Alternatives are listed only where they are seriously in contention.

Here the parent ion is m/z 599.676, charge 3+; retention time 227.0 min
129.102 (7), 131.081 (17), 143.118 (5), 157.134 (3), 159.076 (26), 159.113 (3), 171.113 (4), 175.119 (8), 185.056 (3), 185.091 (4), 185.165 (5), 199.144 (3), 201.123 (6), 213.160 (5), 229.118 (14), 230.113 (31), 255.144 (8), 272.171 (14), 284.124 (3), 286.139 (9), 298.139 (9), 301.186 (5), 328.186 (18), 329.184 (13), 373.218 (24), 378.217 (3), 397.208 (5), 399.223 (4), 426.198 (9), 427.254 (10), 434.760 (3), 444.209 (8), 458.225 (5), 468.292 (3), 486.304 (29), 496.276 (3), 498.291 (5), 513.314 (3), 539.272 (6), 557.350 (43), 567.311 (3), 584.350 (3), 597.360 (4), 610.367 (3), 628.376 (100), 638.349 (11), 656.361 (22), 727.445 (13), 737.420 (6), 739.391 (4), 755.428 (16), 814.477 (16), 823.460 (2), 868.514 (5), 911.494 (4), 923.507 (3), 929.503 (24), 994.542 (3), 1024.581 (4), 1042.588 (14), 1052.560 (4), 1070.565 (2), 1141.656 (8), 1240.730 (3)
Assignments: 628.38 = y6, 230.11 = b3, 486.30 = y4, 159.08 = b2, 373.22 = y3, 929.50 = y9, 656.36 = b7, 328.19 = internal VDI, 131.08 = a2, 814.48 = y8, 755.43 = b8, 272.17 = y2, 229.12 = internal DI, 1042.59 = y10, 727.45 = y7, 329.18 = b4, 638.35 = b7-H2O, 427.25 = internal VDIV, 426.20 = b5-H2O, 286.14 = internal AVD, 175.12 = y1, 444.21 = b5, 1141.66 = y11, 255.14 = y2-NH3, 737.42 = b8-H2O, 201.12 = internal DI-CO, 301.19 = a4, 868.51 = b9, 143.12 = internal AV-CO, 213.16 = internal IV, 185.17 = internal IV-CO, 171.11 = internal AV, 399.22 = internal AVDI, 911.49 = y9-H2O, 1024.58 = y10-H2O, 1052.56 = b11-H2O, 468.29 = y4-H2O, 199.14 = internal VV, 610.37 = y6-H2O, 1240.73 = y12, 1070.57 = b11
Candidates, best first:
1) SAAVDIVVIDSVAALTPR | 0.99
Calculated mass: 1796.0044 Da
Bond coverage: 15 of 17
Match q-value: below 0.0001
Measured neutral mass: 1796.006 Da

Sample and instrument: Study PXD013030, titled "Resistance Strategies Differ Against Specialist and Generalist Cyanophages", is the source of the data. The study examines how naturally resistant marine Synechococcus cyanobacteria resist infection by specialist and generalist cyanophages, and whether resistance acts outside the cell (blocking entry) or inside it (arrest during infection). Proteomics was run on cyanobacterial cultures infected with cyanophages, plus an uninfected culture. Recorded for this sample: organism: Synechococcus; treatment: cyanophage infection. Enzymatic digestion was performed using trypsin. Spectra from Q Exactive, fragmentation method HCD.